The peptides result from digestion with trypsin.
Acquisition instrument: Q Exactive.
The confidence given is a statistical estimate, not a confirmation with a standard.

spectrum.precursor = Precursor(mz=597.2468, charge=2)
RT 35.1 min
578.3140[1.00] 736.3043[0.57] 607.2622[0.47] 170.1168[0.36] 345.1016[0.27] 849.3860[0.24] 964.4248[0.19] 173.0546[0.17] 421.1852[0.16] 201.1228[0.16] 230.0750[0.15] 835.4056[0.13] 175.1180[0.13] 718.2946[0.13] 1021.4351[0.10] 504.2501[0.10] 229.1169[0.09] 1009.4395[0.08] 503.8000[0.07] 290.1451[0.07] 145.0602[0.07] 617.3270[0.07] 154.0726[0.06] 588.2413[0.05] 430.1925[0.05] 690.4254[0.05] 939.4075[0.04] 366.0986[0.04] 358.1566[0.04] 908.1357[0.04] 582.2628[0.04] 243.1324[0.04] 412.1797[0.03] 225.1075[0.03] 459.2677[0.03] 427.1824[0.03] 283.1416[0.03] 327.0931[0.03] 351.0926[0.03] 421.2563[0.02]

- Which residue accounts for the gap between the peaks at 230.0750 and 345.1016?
  Gap 115.0266: aspartate (D), residue mass 115.0269.

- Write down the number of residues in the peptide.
  10 residues.

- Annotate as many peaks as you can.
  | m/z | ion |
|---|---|
| 736.3043 | y_5 |
| 607.2622 | y_4 |
| 345.1016 | b_4 |
| 849.3860 | y_6 |
| 964.4248 | y_7 |
| 173.0546 | b_2 |
| 421.1852 | y_3 |
| 201.1228 | internal-DL-CO |
| 230.0750 | b_3 |
| 175.1180 | y_1 |
| 718.2946 | y_5-H2O |
| 1021.4351 | y_8 |
| 229.1169 | internal-DL |
| 290.1451 | y_2 |
| 145.0602 | a_2 |
| 588.2413 | p-H2O 2+ |
| 358.1566 | internal-DLE |
| 243.1324 | internal-LE |
| 327.0931 | b_4-H2O |

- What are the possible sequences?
  DGGDLEWMDR [confident]

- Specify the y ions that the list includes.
  y1, y2, y3, y4, y5, y6, y7 and y8.

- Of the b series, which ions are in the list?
  b2, b3 and b4.

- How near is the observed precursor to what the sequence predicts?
  Error in ppm: -2.4 (calculated m/z 597.2482).

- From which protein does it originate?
  Putative E3 ubiquitin-protein ligase XBAT35 (XBAT35, Q4FE47), residues 29 to 38 (shared; other genes: 2).